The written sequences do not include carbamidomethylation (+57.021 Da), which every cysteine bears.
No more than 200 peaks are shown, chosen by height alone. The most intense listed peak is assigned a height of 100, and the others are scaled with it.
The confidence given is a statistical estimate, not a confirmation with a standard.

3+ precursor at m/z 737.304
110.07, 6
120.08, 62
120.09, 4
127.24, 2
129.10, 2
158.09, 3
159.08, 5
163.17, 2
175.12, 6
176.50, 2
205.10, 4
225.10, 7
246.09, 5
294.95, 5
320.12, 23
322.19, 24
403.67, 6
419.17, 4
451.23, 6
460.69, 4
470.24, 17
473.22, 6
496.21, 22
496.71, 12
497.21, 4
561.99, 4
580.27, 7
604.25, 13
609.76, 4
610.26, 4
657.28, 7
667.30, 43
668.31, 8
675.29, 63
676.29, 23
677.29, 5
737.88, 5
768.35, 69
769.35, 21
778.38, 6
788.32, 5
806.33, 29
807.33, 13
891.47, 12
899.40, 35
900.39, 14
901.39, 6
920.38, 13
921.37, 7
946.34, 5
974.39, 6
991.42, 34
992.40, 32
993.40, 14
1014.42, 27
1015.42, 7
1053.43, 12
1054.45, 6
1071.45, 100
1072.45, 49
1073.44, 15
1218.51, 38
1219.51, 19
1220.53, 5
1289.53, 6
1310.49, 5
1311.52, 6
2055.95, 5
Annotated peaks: y(1) +R 175.12, y(2) +F 322.19, y(3) +E 451.23, y(4) +E 580.27, y(5) +S 667.30, y(6) +T 768.35, y(7) +M 899.40, y(8) +D 1014.42, y(9) +G 1071.45, y(10) +F 1218.51, y(10)²⁺ 609.76, y(11) +A 1289.53, b(2) +HS 225.10, b(4) +FT 473.22, b(5) +M 604.25, b(6) +A 675.29, b(7) +M 806.33, b(7)²⁺ 403.67, b(8) +N 920.38, b(8)²⁺ 460.69, b(9) +A 991.42, b(9)²⁺ 496.21, y(1)-NH3 158.09, y(9)-H2O 1053.43, b(6)-H2O 657.28, b(7)-H2O 788.32, b(9)-NH3 974.39, internal-FG 205.10, internal-MN 246.09, internal-FGD 320.12, imm H 110.07, imm F 120.08, b(9)²⁺ M+1 496.71, b(9)²⁺ M+2 497.21, y(10)²⁺ M+1 610.26, y(5) M+1 668.31, b(6) M+1 676.29, y(6) M+1 769.35, b(7) M+1 807.33, y(7) M+1 900.39, y(7) M+2 901.39, y(8) M+1 1015.42, y(9) M+1 1072.45, y(9) M+2 1073.44, y(10) M+1 1219.51
Proposed peptide: HSFTMAMNAFGDMTSEEFR selected as M+1
Confidence: fair, 80%
Other possibilities: HSFTMAMN(deam)AFGDMTSEEFR [speculative, 10%]
Protein's organism: Homo sapiens | Observed mass: 2208.890 Da (M+1 peak)

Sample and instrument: Species: Homo sapiens. The protein sample was treated with trypsin for digestion. Peptide fragmentation: HCD.